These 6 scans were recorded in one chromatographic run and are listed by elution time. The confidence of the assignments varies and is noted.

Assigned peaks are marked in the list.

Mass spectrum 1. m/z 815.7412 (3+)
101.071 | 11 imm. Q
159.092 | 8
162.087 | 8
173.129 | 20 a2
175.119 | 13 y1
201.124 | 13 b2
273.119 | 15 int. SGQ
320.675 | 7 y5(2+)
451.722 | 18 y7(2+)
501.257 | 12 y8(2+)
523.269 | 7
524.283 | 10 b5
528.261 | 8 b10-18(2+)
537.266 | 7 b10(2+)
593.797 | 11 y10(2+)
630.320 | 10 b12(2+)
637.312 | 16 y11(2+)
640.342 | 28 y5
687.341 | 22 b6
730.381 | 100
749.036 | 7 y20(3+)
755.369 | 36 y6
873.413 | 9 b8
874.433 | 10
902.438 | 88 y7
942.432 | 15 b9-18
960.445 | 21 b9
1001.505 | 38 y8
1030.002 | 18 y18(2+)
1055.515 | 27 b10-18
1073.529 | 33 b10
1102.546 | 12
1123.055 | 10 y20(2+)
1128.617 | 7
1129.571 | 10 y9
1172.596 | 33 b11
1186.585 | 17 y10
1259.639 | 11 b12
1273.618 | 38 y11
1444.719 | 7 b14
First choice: TVSVHYEGSLVSGQVFDSSYKR
Assignment confidence: high, 99%

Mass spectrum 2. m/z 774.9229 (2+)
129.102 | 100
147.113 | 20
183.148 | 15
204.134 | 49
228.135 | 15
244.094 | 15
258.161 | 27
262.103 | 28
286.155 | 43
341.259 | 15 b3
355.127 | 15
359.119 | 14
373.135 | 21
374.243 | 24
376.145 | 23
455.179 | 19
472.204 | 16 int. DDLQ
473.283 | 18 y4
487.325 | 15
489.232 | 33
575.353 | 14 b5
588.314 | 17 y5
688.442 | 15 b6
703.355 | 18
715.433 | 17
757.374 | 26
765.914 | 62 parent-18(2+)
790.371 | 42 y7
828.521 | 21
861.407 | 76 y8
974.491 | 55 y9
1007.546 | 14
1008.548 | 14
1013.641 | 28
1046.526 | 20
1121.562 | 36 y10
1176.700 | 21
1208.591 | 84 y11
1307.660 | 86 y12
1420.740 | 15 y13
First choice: KIVSFLASDDLQGR
Assignment confidence: high, 99%

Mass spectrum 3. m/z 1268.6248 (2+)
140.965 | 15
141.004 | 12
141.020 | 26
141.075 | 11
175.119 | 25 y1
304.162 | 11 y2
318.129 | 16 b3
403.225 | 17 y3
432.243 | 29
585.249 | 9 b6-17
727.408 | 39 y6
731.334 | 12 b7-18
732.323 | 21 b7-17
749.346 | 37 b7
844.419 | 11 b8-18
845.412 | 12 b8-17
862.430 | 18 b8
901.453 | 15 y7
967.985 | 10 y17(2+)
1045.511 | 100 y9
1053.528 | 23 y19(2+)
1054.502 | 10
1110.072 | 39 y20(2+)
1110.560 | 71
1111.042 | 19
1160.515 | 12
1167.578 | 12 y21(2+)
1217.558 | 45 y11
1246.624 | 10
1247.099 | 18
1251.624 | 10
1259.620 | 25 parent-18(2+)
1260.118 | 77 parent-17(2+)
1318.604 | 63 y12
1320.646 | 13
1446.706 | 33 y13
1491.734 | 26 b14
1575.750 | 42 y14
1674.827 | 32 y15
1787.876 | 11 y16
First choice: TTDIGNFIVEKTGDGSC[+71.0371]PNLVER
Assignment confidence: fairly high, 90%

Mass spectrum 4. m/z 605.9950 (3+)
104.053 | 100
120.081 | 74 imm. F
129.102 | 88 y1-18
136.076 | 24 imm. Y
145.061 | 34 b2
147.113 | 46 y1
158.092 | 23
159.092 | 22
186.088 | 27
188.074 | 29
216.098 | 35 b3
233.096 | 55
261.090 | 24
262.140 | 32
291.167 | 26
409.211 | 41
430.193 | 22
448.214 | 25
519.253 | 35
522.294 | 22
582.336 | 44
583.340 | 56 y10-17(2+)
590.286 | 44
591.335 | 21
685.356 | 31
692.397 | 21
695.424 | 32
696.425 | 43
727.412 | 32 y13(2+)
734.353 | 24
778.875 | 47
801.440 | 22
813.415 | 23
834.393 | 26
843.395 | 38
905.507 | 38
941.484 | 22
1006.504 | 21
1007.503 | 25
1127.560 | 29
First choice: SGAFAEAFGLYLKGEKK
Assignment confidence: fairly high, 90%

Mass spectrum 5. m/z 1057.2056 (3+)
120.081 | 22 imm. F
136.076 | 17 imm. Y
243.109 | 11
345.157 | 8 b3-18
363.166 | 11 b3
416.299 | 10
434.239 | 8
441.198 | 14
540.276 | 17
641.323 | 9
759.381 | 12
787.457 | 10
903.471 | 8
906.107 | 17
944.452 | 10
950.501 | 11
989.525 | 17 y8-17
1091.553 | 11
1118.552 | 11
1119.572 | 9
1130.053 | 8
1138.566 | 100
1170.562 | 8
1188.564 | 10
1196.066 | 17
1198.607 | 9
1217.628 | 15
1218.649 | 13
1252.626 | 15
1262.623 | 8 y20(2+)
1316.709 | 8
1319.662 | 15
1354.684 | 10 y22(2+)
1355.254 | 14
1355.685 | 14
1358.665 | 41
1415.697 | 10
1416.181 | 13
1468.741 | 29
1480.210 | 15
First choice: FTNVALEDVAYFEPYYLKDFMLQKPK
Assignment confidence: low, 60%

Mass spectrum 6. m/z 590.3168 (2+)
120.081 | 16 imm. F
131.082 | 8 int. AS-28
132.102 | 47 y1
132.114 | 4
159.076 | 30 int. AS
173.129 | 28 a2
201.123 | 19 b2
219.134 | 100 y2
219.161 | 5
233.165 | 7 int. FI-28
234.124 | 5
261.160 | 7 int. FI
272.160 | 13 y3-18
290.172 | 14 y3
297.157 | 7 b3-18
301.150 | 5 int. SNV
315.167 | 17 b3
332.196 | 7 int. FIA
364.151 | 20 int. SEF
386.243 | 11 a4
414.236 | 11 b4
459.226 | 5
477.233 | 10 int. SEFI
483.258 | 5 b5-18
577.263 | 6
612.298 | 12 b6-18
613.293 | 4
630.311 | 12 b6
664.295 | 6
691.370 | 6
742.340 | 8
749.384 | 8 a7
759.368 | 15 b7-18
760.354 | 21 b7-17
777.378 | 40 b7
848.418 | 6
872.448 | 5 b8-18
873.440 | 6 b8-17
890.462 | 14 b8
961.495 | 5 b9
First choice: LSNVSEFIASL
Assignment confidence: high, 99%

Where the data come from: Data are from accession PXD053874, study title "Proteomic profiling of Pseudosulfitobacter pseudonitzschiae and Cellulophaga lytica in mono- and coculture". The study covers Cellulophaga lytica and Pseudosulfitobacter pseudonitzschiae. Recorded for this sample: material: cells from agar colonies; medium: RMAR agar (1.2% agar). Protein cleavage by trypsin. Run on Orbitrap Exploris 480, fragmented with HCD.